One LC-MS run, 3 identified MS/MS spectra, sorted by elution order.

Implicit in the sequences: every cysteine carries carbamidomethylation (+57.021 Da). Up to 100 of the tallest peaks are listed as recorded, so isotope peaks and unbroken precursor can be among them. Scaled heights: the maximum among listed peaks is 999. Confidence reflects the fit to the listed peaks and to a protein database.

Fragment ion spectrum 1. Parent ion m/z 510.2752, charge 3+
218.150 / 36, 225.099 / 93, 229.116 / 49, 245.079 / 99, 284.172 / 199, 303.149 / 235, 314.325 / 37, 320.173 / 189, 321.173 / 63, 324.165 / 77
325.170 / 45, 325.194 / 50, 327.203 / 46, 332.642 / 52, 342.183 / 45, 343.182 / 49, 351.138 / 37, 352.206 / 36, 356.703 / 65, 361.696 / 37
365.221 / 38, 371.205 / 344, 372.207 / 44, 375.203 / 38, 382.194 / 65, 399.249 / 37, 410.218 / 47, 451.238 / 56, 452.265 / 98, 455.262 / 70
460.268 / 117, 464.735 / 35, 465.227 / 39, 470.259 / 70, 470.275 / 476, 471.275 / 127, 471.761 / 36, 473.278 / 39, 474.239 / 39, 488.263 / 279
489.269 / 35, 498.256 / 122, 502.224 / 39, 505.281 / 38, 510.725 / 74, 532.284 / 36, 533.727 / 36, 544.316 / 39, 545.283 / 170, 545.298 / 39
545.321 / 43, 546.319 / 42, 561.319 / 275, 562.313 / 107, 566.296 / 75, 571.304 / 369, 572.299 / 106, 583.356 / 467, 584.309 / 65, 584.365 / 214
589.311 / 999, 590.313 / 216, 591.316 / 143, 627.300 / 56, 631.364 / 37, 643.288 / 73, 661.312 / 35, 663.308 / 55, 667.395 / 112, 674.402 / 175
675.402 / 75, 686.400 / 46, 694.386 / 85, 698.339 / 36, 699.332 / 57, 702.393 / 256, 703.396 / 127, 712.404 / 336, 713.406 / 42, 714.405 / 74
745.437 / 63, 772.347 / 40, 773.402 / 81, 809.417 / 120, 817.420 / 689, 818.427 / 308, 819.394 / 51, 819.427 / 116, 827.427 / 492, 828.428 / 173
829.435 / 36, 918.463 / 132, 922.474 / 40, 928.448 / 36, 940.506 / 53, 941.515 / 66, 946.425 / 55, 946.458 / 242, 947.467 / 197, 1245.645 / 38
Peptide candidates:
1. YRPATLDELVSHK, probability 99%
Peak labels:
int SH 225.099
int DE 245.079
y2 284.172
b2-NH3 303.149
b2 320.173
b2+i 321.173
int VSH 324.165
y6^2 356.703
y3 371.205
y3+i 372.207
y4-H2O 452.265
a4 460.268
b8-H2O^2 464.735
b8-NH3^2 465.227
y4 470.275
y4+i 471.275
b4 488.263
b4+i 489.269
int PATLD 498.256
a5 561.319
b5-H2O 571.304
y5 583.356
y5+i 584.365
b5 589.311
b5+i 590.313
b5+2i 591.316
int PATLDE 627.300
a6 674.402
a6+i 675.402
y6-H2O 694.386
b6 702.393
b6+i 703.396
y6 712.404
y6+i 713.406
y7-H2O 809.417
b7 817.420
b7+i 818.427
b7+2i 819.427
y7 827.427
y7+i 828.428
y7+2i 829.435
b8-H2O 928.448
y8 940.506
b8 946.458
b8+i 947.467
b11 1245.645

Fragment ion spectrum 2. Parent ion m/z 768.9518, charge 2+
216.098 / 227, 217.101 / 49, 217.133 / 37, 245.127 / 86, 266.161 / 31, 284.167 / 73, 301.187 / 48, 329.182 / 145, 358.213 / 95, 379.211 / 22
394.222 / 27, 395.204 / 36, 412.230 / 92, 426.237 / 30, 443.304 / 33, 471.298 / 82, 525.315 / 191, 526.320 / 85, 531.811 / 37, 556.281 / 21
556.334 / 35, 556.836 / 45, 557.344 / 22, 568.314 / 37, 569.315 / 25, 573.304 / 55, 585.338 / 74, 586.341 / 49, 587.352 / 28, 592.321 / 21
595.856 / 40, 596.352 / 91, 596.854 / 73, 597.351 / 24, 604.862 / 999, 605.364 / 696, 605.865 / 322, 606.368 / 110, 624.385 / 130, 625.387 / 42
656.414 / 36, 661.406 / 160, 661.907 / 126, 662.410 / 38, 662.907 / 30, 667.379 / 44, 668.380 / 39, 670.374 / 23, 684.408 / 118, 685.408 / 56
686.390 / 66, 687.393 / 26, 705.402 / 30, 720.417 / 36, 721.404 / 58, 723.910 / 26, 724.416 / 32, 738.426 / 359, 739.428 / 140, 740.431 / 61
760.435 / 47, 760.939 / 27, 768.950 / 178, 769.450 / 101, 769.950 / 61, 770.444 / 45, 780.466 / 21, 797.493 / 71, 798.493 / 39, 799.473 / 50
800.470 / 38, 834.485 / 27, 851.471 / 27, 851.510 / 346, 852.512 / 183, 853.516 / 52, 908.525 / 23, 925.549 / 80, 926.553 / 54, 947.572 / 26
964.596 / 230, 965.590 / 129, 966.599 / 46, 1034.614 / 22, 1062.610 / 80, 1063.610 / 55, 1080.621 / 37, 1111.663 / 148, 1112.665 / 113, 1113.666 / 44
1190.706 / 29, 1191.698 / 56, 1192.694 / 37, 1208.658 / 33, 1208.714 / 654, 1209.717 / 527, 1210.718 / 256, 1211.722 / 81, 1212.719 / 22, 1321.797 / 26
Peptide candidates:
1. TNIPFLLNVLQHK, probability 99%
Peak labels:
b2 216.098
b2+i 217.101
int PF-CO 217.133
int PF 245.127
y2-H2O 266.161
a3 301.187
b3 329.182
int IPF 358.213
int LQH 379.211
y3-H2O 394.222
y3-NH3 395.204
y3 412.230
b4 426.237
int IPFL 471.298
y4 525.315
y4+i 526.320
b5-NH3 556.281
y9^2 556.334
y9^2+i 556.836
b5 573.304
int PFLLN 585.338
int PFLLN+i 586.341
y10-NH3^2 596.352
y10-NH3^2+i 596.854
y10-NH3^2+2i 597.351
y10^2 604.862
y10^2+i 605.364
y10^2+2i 605.865
y10^2+3i 606.368
y5 624.385
y5+i 625.387
y11^2 661.406
y11^2+i 661.907
y11^2+2i 662.410
y11^2+3i 662.907
int PFLLNV 684.408
int PFLLNV+i 685.408
b6 686.390
b6+i 687.393
y6-NH3 721.404
y6 738.426
y6+i 739.428
y6+2i 740.431
prec-NH3^2 760.435
prec-NH3^2+i 760.939
prec^2 768.950
prec^2+i 769.450
prec^2+2i 769.950
b7 799.473
b7+i 800.470
y7-NH3 834.485
y7 851.510
y7+i 852.512
y7+2i 853.516
y8-NH3 947.572
y8 964.596
y8+i 965.590
y8+2i 966.599
y9 1111.663
y9+i 1112.665
y9+2i 1113.666
y10-NH3 1191.698
y10-NH3+i 1192.694
y10 1208.714
y10+i 1209.717
y10+2i 1210.718
y10+3i 1211.722
y11 1321.797

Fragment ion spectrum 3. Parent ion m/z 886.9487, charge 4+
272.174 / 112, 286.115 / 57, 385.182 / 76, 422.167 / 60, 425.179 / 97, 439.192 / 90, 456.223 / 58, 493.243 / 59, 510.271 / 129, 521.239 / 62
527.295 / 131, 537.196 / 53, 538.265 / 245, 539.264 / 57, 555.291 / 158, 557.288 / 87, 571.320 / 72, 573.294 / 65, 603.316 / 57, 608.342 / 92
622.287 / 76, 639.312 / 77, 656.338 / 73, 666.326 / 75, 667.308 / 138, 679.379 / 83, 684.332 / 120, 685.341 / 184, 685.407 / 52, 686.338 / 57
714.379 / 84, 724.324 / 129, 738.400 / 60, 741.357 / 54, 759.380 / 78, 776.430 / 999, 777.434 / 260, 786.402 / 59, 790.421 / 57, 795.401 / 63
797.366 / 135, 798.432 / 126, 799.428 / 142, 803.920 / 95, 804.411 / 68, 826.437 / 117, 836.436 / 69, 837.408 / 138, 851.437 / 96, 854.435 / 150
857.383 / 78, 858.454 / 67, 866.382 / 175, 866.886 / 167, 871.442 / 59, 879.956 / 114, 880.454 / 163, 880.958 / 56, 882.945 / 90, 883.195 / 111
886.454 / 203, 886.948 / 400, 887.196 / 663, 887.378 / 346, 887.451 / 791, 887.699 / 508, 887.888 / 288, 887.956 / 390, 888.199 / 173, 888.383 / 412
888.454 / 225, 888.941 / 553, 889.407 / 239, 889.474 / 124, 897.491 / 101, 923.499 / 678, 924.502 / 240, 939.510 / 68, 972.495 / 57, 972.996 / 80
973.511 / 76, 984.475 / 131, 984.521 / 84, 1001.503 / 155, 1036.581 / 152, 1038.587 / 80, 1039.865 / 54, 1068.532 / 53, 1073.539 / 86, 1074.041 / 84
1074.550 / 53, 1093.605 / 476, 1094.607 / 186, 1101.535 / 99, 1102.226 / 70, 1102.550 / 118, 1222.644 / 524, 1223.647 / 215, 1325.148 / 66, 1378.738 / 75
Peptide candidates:
1. RVWDQIVSTGEQMADIHQTIASNLHDNIQPK, probability 90%
Peak labels:
b4 557.288
b5 685.341
y6 714.379
b6 798.432
y7 851.437
y23^3 854.435
y15^2 858.454
b7-NH3 880.454
prec^4 886.948
prec^4+i 887.196
prec^4+2i 887.451
prec^4+3i 887.699
b7 897.491
y17^2 972.495
y17^2+i 972.996
b8 984.521
b9-NH3 1068.532
y19^2 1073.539
y19^2+i 1074.041
y19^2+2i 1074.550

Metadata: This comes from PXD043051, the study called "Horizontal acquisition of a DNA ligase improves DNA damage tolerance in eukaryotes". Organism of origin: Adineta vaga. Conditions of this sample: material: whole animal soluble protein extract. Digestion of the proteins employed trypsin. The mass spectrometer was timsTOF Pro.